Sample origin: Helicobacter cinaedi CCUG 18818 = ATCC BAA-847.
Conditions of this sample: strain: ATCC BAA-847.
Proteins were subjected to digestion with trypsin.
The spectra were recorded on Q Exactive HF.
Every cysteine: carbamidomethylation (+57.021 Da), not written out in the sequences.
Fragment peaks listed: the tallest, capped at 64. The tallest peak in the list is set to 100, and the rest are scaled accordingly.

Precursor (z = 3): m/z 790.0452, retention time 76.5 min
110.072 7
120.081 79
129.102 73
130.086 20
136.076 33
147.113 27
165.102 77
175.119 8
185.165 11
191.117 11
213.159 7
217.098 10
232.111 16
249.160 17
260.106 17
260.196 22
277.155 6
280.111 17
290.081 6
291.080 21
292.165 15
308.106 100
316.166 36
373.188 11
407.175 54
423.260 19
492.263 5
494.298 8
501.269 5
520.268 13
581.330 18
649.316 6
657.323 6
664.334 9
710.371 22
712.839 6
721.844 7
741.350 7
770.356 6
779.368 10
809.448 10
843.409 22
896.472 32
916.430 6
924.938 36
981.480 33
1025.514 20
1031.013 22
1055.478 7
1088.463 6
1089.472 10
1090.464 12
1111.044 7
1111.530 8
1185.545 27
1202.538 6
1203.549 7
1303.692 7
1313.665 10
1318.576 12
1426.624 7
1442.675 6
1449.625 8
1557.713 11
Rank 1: FCVIYKDEKCESVESAYLK
Confidence: confident, 99%
Lower-ranked matches: none close
Calculated mass: 2367.1127 Da
Matched intensity: 73%
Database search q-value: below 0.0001
Source protein: 2,3,4,5-tetrahydropyridine-2,6-dicarboxylate N-succinyltransferase (dapD, A0AAI8MPJ1)
Location: 136-154
Observed mass: 2367.114 Da
What each peak is:
m/z 147.113: y(1)
m/z 260.196: y(2)
m/z 423.260: y(3)
m/z 494.298: y(4)
m/z 581.330: y(5)
m/z 710.371: y(6)
m/z 809.448: y(7)
m/z 896.472: y(8)
m/z 1025.514: y(9)
m/z 1185.545: y(10)
m/z 657.323: y(11)^2
m/z 1442.675: y(12)
m/z 721.844: y(12)^2
m/z 1557.713: y(13)
m/z 843.409: y(14)^2
m/z 924.938: y(15)^2
m/z 981.480: y(16)^2
m/z 1031.013: y(17)^2
m/z 308.106: b(2)
m/z 407.175: b(3)
m/z 1055.478: b(8)
m/z 129.102: y(1)-18
m/z 130.086: y(1)-17
m/z 712.839: y(12)-18^2
m/z 770.356: y(13)-18^2
m/z 916.430: y(15)-17^2
m/z 280.111: a(2)
m/z 185.165: internal VI-28
m/z 213.159: internal VI
m/z 232.111: internal CV-28
m/z 249.160: internal IY-28
m/z 260.106: internal CV
m/z 277.155: internal IY
m/z 290.081: internal CE
m/z 292.165: internal YK
m/z 373.188: internal CVI
m/z 501.269: internal KDEK
m/z 120.081: Imm-F
m/z 136.076: Imm-Y